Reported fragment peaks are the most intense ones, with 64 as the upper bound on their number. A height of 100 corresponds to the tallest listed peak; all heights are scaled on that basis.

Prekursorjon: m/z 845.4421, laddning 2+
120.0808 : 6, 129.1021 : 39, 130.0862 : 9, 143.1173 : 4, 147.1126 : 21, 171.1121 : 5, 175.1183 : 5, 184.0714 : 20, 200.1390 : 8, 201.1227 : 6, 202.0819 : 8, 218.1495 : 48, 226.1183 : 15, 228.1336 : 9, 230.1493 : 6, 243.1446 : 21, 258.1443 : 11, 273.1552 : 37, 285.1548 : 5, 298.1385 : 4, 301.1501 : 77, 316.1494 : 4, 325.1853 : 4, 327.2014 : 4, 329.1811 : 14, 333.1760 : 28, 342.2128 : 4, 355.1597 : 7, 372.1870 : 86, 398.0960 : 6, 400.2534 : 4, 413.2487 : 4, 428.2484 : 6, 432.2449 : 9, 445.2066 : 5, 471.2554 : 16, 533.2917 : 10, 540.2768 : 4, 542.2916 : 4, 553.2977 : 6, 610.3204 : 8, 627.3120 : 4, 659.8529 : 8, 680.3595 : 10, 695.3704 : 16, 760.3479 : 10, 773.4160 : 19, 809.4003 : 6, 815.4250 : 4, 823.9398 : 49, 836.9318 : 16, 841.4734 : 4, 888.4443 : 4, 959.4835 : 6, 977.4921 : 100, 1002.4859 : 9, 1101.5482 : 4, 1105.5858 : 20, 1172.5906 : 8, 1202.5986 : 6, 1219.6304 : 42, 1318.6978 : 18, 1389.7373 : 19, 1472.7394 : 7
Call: [+43.0058]-TGVAVNKPAEFTVDAK
Probability correct: 0.90
Mods: carbamylation on the N-terminus
Molecular formula: C74H120N20O25
Monoisotopic mass: 1688.8733 Da
Intensity explained: 82%
Bond coverage: 14 of 15
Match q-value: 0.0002
Assigned peaks:
147.11,y1
218.15,y2
333.18,y3
432.24,y4
533.29,y5
680.36,y6
809.40,y7
977.49,y9
1105.59,y10
553.30,y10^2+
1219.63,y11
610.32,y11^2+
1318.70,y12
659.85,y12^2+
1389.74,y13
695.37,y13^2+
773.42,y15^2+
202.08,b2
301.15,b3
372.19,b4
471.26,b5
1472.74,b14
129.10,y1-18
130.09,y1-17
200.14,y2-18
201.12,y2-17
316.15,y3-17
959.48,y9-18
1202.60,y11-17
184.07,b2-18
273.16,a3
836.93,parent-17^2+
143.12,int VA-28
171.11,int VA
228.13,int GVA
243.14,int NK
285.15,int AVN
298.14,int PAE
327.20,int GVAV
342.21,int VNK
413.25,int AVNK
445.21,int PAEF
120.08,immonium F

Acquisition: Source organism: Homo sapiens. Conditions of this sample: strain: LX-2; material: hepatic stellate cells (live-cell labeling); comparison: 20 µM DP-PT probe versus 20 µM DP-PT probe plus 100 µM DP. Digestion protease: trypsin. Precursors were fragmented using HCD; instrument: Q Exactive.